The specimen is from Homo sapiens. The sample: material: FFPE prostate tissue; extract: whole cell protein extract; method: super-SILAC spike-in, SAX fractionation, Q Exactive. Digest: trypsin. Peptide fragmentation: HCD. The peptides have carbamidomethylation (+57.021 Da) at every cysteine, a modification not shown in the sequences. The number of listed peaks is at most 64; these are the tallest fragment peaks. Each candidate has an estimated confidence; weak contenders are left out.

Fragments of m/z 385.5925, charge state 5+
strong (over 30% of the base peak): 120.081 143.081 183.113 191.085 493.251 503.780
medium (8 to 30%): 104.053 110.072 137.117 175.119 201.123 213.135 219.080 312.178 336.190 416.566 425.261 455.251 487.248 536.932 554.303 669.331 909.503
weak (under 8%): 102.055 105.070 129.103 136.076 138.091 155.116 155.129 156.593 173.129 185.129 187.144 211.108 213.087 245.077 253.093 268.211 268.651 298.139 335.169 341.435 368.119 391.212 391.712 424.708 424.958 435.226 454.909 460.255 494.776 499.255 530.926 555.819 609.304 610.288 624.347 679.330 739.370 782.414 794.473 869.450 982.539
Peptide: EVSMDDHKLSLDELHR (prob. 0.99)
Modifications: none
Bonds covered: 13 of 15
Protein match: Sodium/potassium-transporting ATPase subunit alpha-1 (ATP1A1, P05023)
Organism: Homo sapiens
Observed mass: 1922.926 Da
Order not fixed by the main ion series: E1-S3
What each peak is: 175.119 y1, 312.178 y2, 156.593 y2++, 425.261 y3, 213.135 y3++, 554.303 y4, 669.331 y5, 335.169 y5++, 782.414 y6, 391.712 y6++, 869.450 y7, 435.226 y7++, 982.539 y8, 555.819 y9++, 624.347 y10++, 416.566 y10+++, 454.909 y11+++, 739.370 y12++, 493.251 y12+++, 536.932 y13+++, 268.651 y4-H2O++, 211.108 b2-H2O, 298.139 b3-H2O, 102.055 a1, 201.123 a2, 368.119 int(DDH), 104.053 Imm-M, 110.072 Imm-H